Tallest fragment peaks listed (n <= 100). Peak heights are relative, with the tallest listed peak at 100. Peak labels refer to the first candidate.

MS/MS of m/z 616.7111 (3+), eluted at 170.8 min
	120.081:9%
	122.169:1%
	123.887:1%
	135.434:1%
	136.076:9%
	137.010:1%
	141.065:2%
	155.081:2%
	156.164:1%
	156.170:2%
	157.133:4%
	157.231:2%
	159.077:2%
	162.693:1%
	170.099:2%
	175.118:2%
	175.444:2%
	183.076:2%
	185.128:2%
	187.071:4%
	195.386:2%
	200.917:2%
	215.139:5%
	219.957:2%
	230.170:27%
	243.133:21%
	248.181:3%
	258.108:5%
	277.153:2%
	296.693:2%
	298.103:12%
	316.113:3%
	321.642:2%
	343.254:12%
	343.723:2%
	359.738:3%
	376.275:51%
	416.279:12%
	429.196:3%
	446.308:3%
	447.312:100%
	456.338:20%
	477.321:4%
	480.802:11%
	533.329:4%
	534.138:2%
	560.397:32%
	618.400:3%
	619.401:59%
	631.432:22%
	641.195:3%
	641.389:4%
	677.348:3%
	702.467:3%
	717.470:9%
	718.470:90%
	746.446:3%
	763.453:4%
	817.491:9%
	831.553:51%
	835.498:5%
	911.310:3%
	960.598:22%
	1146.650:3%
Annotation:
* 136.076 = imm Y
* 157.133 = int AI-CO
* 159.077 = int AD-CO
* 185.128 = int AI
* 187.071 = int AD
* 215.139 = int LE-CO
* 230.170 = whole tag
* 243.133 = int LE
* 258.108 = int ADA
* 277.153 = int LY
* 298.103 = int EAD-H2O
* 316.113 = int EAD
* 343.254 = b1
* 376.275 = y1
* 429.196 = int LEAD
* 447.312 = y2
* 456.338 = b2
* 560.397 = y3
* 619.401 = b3
* 631.432 = y4
* 702.467 = y5
* 718.470 = b4
* 817.491 = y6
* 831.553 = b5
* 960.598 = b6
* 1146.650 = b8
Plausible peptides:
* [+229.1629]-LLYVLEADAAIAK[+229.1629] | 0.99
Mods: a TMT 6/10/11-plex tag on the N-terminus and a TMT 6/10/11-plex tag on K13; Calculated monoisotopic mass: 1847.1174 Da; Precursor error: -3.2 ppm; Intensity explained: 83%; Protein match: Periplakin (PPL, O60437); Residues: 81-93; Observed mass: 1847.111 Da

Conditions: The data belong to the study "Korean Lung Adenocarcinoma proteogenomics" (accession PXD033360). Origin (species): Homo sapiens. Sample details: material: lung tissue; clinical group: never-smoker lung adenocarcinoma without EGFR or ALK alteration; extract: tryptic peptides, high-pH reversed-phase fraction, global proteome; fraction: 12. Digested with trypsin. The spectra come from Q Exactive, and fragmentation was by HCD.